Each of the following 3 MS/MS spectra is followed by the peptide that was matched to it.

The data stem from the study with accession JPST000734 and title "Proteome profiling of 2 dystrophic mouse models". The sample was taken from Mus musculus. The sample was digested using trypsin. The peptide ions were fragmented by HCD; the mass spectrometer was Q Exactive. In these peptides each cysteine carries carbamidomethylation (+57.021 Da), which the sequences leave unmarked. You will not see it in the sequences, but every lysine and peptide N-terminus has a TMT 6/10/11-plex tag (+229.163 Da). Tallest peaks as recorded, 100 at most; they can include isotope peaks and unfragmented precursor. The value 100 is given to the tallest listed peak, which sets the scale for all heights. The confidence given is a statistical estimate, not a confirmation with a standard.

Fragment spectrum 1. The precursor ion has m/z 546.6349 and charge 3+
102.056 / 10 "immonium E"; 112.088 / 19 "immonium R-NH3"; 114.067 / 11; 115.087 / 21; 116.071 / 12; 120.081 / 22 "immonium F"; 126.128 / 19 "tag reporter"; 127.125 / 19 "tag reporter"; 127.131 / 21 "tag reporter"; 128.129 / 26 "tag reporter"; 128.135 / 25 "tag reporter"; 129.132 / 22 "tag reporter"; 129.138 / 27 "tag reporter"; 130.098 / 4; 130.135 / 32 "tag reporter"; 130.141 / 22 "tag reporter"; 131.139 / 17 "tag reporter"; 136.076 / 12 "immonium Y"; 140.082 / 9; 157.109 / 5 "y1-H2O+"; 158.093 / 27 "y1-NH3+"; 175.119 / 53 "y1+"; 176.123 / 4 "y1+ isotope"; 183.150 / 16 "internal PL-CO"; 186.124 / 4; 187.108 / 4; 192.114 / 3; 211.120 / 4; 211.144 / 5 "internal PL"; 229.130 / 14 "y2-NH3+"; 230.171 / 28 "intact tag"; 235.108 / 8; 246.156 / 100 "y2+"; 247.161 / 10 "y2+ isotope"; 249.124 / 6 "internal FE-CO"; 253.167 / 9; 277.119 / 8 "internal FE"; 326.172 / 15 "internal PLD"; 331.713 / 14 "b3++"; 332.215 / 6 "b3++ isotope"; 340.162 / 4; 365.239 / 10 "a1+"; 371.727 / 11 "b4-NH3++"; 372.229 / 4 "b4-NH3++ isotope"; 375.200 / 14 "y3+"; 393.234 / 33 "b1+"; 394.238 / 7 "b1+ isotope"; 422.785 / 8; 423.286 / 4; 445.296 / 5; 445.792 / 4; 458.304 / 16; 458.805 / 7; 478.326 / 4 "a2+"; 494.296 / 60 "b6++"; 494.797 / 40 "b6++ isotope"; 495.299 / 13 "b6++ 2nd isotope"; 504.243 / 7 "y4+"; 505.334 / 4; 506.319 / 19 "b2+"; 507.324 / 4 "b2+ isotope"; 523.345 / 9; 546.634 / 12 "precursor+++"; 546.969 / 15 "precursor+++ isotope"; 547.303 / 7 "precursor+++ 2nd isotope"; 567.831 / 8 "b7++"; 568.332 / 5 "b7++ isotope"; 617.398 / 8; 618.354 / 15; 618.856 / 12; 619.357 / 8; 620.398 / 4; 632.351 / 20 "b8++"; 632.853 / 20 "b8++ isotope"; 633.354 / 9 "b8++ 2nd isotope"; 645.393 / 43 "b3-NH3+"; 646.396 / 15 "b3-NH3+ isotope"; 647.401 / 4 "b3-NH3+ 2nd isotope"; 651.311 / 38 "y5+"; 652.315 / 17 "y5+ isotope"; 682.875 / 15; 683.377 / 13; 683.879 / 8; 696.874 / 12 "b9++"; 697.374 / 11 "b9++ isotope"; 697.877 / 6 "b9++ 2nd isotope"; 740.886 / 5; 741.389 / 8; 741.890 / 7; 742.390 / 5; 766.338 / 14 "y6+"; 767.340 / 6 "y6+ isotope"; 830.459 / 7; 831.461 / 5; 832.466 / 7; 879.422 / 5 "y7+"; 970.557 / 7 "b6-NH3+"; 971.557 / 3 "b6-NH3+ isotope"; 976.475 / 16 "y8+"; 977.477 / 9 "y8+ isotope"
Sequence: YLRPLDFEEAR
Est. probability: 99%
Could also be: none found
Chemical formula: C72[13C]4H117N18[15N]O21; Precursor error: +3.2 ppm; Share of listed intensity explained: 80%; Bonds covered: 10 of 10; Species: Mus musculus

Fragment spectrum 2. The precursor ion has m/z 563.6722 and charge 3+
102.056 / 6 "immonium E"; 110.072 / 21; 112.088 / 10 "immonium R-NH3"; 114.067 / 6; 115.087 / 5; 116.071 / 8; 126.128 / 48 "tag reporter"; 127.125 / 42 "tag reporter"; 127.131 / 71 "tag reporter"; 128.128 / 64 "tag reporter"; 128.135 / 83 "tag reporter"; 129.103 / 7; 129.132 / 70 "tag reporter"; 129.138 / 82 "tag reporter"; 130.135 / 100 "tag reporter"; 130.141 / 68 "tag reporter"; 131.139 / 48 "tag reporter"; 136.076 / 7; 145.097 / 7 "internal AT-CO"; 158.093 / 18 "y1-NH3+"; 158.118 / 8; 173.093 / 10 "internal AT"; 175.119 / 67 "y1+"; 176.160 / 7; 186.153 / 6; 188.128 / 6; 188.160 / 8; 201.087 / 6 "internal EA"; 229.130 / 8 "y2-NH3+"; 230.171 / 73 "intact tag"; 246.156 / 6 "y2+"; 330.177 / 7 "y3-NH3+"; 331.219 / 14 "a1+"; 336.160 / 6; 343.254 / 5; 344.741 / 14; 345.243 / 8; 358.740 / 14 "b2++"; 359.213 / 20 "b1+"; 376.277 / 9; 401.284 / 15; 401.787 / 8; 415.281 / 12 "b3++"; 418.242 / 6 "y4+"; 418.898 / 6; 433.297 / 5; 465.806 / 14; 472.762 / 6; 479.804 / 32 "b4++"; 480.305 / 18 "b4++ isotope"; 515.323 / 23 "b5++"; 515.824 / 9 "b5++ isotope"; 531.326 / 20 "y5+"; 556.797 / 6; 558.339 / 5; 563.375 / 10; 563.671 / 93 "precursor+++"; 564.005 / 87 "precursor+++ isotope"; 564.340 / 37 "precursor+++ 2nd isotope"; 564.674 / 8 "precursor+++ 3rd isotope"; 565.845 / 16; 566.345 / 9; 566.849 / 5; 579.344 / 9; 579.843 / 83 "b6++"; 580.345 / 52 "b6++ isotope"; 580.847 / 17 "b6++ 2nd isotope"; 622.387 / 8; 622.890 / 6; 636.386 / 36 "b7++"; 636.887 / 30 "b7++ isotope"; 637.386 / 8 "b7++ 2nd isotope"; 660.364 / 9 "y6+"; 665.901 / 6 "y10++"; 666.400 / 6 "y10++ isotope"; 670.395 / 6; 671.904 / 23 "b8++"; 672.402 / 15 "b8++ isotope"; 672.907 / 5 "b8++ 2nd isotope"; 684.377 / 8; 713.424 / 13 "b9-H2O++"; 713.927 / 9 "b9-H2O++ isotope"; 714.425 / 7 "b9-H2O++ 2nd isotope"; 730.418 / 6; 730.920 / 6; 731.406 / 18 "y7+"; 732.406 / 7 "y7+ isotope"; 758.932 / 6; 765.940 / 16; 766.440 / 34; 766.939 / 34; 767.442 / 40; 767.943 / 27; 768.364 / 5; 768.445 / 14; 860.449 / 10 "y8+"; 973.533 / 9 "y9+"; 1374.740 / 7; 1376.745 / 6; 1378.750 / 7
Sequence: EKLEAELATAR
Est. probability: 99%
Could also be: none found
Chemical formula: C68[13C]8H131N17[15N]2O23; Precursor error: +4.3 ppm; Share of listed intensity explained: 78%; Bonds covered: 10 of 10; Species: Mus musculus

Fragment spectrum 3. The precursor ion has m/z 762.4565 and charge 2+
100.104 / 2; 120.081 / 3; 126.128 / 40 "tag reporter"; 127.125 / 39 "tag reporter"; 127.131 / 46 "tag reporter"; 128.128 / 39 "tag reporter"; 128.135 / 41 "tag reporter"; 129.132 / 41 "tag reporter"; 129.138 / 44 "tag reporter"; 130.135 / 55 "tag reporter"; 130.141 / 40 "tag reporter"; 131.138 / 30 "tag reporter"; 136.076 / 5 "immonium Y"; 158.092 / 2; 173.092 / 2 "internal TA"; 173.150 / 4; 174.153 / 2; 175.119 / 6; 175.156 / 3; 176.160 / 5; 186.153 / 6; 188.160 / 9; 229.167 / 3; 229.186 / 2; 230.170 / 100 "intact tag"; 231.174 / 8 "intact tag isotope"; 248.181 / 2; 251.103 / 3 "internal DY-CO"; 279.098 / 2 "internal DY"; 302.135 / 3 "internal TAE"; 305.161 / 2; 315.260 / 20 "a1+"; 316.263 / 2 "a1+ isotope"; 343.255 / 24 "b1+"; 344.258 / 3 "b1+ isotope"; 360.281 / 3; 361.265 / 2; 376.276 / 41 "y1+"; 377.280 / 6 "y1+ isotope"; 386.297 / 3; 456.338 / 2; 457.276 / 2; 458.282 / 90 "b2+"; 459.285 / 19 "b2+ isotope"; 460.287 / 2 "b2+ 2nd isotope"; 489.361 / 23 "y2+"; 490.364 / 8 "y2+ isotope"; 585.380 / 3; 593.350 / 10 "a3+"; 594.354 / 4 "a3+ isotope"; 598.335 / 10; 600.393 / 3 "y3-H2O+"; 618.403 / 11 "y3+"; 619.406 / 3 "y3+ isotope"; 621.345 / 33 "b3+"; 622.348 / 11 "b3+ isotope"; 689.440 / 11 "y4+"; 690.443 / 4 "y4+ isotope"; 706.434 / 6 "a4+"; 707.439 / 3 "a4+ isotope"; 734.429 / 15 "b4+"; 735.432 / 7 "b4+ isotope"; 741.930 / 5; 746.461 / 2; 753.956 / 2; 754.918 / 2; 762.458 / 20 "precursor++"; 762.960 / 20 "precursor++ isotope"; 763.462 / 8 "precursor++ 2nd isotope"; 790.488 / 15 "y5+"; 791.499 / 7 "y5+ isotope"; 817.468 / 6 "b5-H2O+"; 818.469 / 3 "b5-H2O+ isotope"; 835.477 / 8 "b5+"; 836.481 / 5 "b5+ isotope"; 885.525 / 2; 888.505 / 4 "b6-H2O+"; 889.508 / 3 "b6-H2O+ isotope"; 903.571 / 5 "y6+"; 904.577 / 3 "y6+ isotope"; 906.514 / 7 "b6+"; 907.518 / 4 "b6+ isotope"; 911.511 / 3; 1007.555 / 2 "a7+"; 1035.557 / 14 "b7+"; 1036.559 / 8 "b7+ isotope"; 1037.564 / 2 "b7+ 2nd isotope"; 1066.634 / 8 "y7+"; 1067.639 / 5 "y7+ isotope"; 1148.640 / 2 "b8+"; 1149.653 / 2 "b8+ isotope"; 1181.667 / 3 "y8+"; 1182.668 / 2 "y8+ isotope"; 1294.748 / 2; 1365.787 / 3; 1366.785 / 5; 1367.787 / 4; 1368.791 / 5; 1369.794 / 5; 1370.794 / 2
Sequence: LDYITAEIK
Est. probability: 99%
Could also be: none found
Chemical formula: C65[13C]8H120N12[15N]2O20; Precursor error: -1.8 ppm; Share of listed intensity explained: 90%; Bonds covered: 8 of 8; Species: Mus musculus